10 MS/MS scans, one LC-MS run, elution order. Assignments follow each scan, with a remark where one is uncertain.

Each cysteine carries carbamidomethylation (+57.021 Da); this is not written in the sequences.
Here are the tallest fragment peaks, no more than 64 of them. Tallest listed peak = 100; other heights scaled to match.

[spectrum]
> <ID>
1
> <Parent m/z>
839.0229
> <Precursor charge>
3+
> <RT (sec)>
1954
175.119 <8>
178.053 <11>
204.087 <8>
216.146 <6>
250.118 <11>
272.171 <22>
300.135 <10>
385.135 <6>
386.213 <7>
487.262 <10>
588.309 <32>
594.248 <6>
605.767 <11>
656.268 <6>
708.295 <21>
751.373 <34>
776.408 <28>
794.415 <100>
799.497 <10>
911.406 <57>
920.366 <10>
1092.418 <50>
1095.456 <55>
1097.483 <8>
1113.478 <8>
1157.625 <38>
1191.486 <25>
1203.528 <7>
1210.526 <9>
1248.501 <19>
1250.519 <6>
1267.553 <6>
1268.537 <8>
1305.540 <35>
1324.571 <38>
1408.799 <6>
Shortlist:
#1 NYCRNPDGDVGGPW(ox)CYTTNPR: moderate
#2 NYCRNPDGDVGGP(ox)WCYTTNPR: very low
Assignments, assuming the first: [(175.119, "y1"), (250.118, "a2"), (272.171, "y2"), (300.135, "int. PW(ox)"), (385.135, "int. PDGD"), (386.213, "y3"), (487.262, "y4"), (588.309, "y5"), (594.248, "b4"), (605.767, "y9++"), (708.295, "b5"), (751.373, "y6"), (911.406, "y7"), (920.366, "b7"), (1092.418, "b9"), (1095.456, "y8-H2O"), (1113.478, "y8"), (1191.486, "b10"), (1210.526, "y9"), (1248.501, "b11"), (1250.519, "y10-NH3"), (1267.553, "y10"), (1305.540, "b12"), (1324.571, "y11")]

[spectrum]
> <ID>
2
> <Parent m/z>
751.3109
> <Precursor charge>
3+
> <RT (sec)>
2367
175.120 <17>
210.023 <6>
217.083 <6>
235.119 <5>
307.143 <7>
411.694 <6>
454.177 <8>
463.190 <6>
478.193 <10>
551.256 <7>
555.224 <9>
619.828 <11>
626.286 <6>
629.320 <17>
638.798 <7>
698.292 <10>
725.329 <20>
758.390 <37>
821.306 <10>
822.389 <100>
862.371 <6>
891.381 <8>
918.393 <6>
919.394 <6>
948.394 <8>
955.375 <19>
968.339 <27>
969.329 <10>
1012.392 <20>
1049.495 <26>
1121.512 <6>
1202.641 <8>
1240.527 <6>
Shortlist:
#1 KEDSCQLGYSAGPCM(ox)GMTSR via the M+1 peak: low
#2 KEDSCQ(deam)LGYSAGPCM(ox)GMTSR: very low
#3 KEDSCQ(deam)LGYSAGPCMGM(ox)TSR: very low
Assignments, assuming the first: [(175.120, "y1"), (478.193, "y8++"), (551.256, "y5"), (698.292, "y6"), (891.381, "y8-CH4SO"), (918.393, "b8"), (919.394, "b8 iso1"), (948.394, "y9-CH4SO"), (955.375, "y8"), (1012.392, "y9")]

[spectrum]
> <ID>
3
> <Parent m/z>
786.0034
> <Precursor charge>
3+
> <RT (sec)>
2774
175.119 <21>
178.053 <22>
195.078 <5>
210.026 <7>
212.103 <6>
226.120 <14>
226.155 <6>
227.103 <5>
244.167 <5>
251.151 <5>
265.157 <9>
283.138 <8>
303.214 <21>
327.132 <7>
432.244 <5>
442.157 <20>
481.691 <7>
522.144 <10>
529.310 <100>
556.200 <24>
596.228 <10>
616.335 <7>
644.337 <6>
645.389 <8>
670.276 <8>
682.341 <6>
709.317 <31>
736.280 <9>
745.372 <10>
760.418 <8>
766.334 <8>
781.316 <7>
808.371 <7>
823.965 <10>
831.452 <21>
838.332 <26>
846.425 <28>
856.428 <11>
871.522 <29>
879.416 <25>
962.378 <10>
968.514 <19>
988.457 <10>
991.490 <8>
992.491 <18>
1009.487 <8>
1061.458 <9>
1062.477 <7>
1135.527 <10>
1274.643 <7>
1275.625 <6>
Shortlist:
#1 CCKAESPEVCFNEESPKIGN(deam): high
Assignments: [(265.157, "y5++"), (432.244, "y4"), (481.691, "b8++"), (529.310, "y5"), (616.335, "y6"), (736.280, "b6"), (745.372, "y7"), (962.378, "b8"), (988.457, "y9"), (1009.487, "y18-H2O++"), (1061.458, "b9"), (1135.527, "y10")]

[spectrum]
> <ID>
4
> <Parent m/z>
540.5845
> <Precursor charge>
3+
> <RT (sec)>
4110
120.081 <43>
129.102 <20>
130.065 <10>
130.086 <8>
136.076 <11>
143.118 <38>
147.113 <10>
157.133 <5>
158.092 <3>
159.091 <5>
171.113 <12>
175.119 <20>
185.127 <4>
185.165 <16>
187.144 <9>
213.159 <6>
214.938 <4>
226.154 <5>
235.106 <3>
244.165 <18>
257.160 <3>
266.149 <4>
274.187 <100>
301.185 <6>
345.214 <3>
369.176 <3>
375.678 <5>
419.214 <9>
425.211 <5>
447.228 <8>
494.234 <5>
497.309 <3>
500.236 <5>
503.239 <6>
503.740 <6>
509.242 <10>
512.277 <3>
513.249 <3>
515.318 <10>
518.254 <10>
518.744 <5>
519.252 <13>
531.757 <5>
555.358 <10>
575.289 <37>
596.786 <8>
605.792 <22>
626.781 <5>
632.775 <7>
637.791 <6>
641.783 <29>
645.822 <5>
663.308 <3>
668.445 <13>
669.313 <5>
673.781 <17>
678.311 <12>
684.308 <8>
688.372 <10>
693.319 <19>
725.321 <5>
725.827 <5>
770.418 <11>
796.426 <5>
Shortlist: unassigned

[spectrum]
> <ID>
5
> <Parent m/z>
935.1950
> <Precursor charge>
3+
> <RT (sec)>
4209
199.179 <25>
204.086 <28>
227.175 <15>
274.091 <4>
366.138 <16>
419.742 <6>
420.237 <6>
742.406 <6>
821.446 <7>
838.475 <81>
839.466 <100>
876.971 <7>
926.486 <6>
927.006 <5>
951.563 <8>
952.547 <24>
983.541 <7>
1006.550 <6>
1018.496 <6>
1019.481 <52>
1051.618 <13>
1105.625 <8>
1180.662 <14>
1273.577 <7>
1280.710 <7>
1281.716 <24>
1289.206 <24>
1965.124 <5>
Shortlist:
#1 LLSGGNTLHLVSTTKTEVIPPLIEN(deam)R: moderate
Assignments: [(199.179, "a2"), (227.175, "b2"), (420.237, "y7++"), (742.406, "y6"), (821.446, "y7-H2O"), (839.466, "y7"), (876.971, "b17++"), (952.547, "y8"), (1006.550, "b10"), (1051.618, "y9"), (1105.625, "b11"), (1180.662, "y10"), (1280.710, "y24-NH3++"), (1281.716, "y11"), (1289.206, "y24++"), (1965.124, "b19")]

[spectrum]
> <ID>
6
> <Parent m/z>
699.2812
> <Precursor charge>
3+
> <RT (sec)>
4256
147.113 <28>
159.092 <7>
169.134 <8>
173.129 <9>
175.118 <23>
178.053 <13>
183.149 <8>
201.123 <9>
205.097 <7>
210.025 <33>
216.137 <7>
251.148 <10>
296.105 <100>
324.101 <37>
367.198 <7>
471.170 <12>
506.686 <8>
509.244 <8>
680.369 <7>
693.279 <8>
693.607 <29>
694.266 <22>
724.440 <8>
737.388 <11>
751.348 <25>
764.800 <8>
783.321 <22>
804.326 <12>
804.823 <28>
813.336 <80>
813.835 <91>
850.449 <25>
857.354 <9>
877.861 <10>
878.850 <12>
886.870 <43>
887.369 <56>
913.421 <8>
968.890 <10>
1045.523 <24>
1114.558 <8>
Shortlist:
#1 CYFPYLENGYNQNYGR and a calcium ion in place of two protons (+37.947 Da), position not fixed by the fragments: low
Assignments: [(175.118, "y1"), (296.105, "a2"), (324.101, "b2"), (471.170, "b3"), (509.244, "y4"), (693.279, "prec-H2O+++"), (693.607, "prec-NH3+++"), (751.348, "y6"), (764.800, "y12++"), (804.326, "y13-H2O++"), (804.823, "y13-NH3++"), (813.336, "y13++"), (813.835, "y13++ iso1"), (877.861, "y14-H2O++"), (886.870, "y14++"), (887.369, "y14++ iso1")]

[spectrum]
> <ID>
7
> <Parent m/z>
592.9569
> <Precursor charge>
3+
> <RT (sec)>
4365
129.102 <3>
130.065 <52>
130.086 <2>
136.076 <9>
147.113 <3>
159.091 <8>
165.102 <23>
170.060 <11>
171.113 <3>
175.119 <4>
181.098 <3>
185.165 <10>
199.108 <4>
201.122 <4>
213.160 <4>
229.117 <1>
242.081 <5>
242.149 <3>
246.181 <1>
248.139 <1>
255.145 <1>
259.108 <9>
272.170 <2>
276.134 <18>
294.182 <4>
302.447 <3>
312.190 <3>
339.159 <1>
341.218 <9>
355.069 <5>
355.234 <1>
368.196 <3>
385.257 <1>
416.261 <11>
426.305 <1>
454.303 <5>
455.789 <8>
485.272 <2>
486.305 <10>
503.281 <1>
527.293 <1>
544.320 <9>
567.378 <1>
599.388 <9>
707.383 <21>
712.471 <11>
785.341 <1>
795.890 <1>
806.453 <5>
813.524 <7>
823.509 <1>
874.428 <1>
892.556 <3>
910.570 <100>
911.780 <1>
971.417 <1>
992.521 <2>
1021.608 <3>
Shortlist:
#1 N(deam)LQNNAEWVYQGAIR: moderate
#2 NLQNN(deam)AEWVYQGAIR: very low
#3 NLQN(deam)NAEWVYQGAIR: very low
Assignments, assuming the first: [(136.076, "imm(Y)"), (159.091, "imm(W)"), (175.119, "y1"), (201.122, "a2"), (229.117, "b2"), (416.261, "y4"), (527.293, "y5-NH3"), (544.320, "y5"), (707.383, "y6"), (785.341, "b7"), (806.453, "y7"), (971.417, "b8"), (992.521, "y8")]

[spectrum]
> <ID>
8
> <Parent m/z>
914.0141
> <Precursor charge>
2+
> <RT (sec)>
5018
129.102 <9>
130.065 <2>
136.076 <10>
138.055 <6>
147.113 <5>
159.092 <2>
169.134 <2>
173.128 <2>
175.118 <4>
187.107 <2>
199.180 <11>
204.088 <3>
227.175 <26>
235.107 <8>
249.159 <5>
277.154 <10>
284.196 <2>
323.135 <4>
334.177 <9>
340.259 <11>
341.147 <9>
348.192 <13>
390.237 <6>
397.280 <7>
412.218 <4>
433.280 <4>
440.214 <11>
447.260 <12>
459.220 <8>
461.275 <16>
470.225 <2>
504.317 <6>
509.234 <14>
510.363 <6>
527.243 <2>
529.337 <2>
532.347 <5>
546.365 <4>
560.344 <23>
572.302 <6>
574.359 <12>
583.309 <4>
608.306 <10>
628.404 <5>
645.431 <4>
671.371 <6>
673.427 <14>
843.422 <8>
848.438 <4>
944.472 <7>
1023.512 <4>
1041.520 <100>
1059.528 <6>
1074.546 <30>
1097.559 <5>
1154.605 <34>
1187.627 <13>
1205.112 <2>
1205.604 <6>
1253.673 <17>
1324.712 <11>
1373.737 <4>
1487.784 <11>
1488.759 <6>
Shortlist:
#1 LLIYAVLPTGDVIGD(-h2o)SAK: low
#2 LLIYAVLPTGDVIGDS(-h2o)AK: very low
Assignments, assuming the first: [(129.102, "y1-H2O"), (136.076, "imm(Y)"), (147.113, "y1"), (199.180, "a2"), (227.175, "b2"), (235.107, "int. YA"), (249.159, "int. IY-CO"), (277.154, "int. IY"), (284.196, "int. AVL"), (334.177, "int. YAV"), (340.259, "b3"), (348.192, "int. IYA"), (390.237, "int. LIY"), (447.260, "int. IYAV"), (459.220, "y5"), (461.275, "int. LIYA"), (470.225, "int. PTGDV"), (546.365, "a5"), (572.302, "y6"), (574.359, "b5"), (583.309, "int. PTGDVI"), (645.431, "a6"), (671.371, "y7"), (673.427, "b6"), (843.422, "y9"), (944.472, "y10"), (1023.512, "y11-H2O"), (1041.520, "y11"), (1154.605, "y12"), (1253.673, "y13"), (1324.712, "y14"), (1487.784, "y15")]

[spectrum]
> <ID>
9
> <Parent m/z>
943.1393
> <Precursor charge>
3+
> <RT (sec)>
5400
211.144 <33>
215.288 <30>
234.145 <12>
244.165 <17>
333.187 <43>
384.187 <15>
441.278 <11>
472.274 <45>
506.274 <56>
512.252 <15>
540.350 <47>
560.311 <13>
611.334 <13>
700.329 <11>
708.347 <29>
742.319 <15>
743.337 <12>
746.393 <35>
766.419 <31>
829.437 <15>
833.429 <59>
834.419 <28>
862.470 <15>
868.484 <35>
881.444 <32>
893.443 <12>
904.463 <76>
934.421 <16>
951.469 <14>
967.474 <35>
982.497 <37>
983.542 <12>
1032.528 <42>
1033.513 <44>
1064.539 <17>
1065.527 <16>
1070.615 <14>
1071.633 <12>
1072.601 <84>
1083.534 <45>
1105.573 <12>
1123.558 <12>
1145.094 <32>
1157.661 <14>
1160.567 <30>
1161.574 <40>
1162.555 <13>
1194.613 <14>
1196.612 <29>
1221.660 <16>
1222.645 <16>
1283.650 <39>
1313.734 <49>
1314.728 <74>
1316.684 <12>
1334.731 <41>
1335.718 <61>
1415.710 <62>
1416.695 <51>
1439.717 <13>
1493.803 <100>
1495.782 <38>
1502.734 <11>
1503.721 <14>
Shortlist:
#1 IDFLNNYALFLSPSAQ(deam)QASWQVSAR: very low
#2 IDFLNNYALFLSPSAQQ(deam)ASWQVSAR: very low
#3 IDFLN(deam)NYALFLSPSAQQASWQVSAR: very low
#4 IDFLNN(deam)YALFLSPSAQQASWQVSAR: very low
Assignments, assuming the first: [(333.187, "y3"), (560.311, "y5"), (700.329, "b6-NH3"), (746.393, "y6"), (833.429, "y7"), (904.463, "y8"), (934.421, "b8-NH3"), (951.469, "b8"), (1032.528, "y9"), (1064.539, "b9"), (1161.574, "y10"), (1416.695, "y13"), (1503.721, "y14")]

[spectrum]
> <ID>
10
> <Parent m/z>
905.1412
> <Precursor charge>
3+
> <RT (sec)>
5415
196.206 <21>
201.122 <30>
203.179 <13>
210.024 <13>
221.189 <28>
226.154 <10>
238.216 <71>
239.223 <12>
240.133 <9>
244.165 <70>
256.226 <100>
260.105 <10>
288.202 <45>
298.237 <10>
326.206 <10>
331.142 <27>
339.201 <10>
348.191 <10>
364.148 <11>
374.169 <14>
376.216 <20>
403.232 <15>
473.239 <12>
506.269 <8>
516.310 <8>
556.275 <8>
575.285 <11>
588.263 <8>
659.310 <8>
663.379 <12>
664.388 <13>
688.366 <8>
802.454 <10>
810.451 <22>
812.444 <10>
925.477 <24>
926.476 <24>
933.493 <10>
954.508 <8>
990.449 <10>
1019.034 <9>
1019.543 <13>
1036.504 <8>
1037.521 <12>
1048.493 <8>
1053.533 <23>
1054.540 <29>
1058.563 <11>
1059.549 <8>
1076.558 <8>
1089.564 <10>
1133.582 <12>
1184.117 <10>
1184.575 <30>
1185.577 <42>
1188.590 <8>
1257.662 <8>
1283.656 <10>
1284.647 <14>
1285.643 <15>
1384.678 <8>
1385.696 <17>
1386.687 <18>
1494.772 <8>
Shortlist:
#1 RSAWTGHGHPTPQSKAAQPSPSTVPK via the M+3 peak: low
Assignments: [(226.154, "y2-H2O"), (244.165, "y2"), (326.206, "y3-NH3"), (506.269, "y10++"), (659.310, "b6"), (812.444, "y8"), (990.449, "b9"), (1184.575, "b23++"), (1285.643, "b12")]

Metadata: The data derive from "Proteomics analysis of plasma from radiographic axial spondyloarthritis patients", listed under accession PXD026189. This one is from Homo sapiens. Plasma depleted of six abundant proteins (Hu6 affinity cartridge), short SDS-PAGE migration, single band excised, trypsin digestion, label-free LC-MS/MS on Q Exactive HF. Sample conditions: material: depleted plasma; time: baseline; treatment: none (pre-treatment); clinical group: axial spondyloarthritis, responder. Proteolytic enzyme: trypsin. The spectra were recorded on Q Exactive HF.